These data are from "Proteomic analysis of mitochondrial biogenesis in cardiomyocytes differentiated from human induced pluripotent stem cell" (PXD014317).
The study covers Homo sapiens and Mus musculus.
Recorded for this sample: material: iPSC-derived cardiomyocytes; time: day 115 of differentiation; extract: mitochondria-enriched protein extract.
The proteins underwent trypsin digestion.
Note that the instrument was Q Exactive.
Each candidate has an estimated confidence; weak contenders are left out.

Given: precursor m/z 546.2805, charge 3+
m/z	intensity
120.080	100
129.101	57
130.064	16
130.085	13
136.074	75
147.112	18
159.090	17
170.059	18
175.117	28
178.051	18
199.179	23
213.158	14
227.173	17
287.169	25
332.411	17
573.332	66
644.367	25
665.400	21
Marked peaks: imm. Y (136.074), y1 (175.117), b5^2 (287.169), b5 (573.332), b6 (644.367)
Interpretation: KALM[+15.9949]LAM[+15.9949]GYHEKGR
Certainty: 60%
Could also be: n/a